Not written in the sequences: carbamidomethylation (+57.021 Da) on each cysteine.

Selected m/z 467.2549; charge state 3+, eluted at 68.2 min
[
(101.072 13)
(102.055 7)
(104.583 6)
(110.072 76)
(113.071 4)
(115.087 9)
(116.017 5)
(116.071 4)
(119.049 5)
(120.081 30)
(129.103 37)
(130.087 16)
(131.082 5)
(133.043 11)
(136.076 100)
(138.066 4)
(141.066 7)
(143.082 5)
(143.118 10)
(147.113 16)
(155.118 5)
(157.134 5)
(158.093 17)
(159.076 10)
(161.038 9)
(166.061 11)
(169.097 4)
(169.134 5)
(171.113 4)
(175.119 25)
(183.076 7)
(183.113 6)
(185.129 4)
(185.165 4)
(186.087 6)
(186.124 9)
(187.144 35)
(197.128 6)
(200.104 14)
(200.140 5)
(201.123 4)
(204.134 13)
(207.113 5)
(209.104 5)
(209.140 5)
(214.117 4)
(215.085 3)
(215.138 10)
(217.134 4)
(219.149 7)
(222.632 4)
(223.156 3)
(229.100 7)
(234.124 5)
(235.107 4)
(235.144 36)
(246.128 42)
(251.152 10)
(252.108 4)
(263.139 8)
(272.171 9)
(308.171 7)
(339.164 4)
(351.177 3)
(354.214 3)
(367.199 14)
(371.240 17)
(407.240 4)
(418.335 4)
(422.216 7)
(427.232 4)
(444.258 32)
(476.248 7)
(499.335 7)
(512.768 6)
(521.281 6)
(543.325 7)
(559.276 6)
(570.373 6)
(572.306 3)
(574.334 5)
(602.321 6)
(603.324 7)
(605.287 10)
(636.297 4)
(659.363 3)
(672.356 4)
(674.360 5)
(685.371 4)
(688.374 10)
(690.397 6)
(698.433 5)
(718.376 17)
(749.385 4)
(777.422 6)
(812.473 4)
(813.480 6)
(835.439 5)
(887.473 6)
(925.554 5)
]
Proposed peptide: YVIHNVAHVYGK (prob. 99%)
Elemental formula: C66H98N18O16; Theoretical neutral mass: 1398.7408 Da; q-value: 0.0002; Protein match: Glutamine synthetase (glnA, A0ABR4RK06); Position in protein: 242-253; Observed mass: 1398.743 Da
Labelled peaks:
- Imm-H, 110.072
- y1-H2O, 129.103
- y1-NH3, 130.087
- Imm-Y, 136.076
- y1, 147.113
- y2-H2O, 186.124
- y2, 204.134
- a2, 235.144
- b2, 263.139
- VAH internal, 308.171
- HNV internal, 351.177
- y3, 367.199
- VAHV internal, 407.240
- HNVA internal, 422.216
- y9 2+, 512.768
- y5, 603.324
- y6, 674.360
- y8, 887.473

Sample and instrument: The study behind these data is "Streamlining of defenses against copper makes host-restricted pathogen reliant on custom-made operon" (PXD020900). The analysed material came from Bordetella bronchiseptica. Sample details: material: cells; medium: Stainer-Scholte medium. The peptides result from digestion with trypsin. MS used: Q Exactive.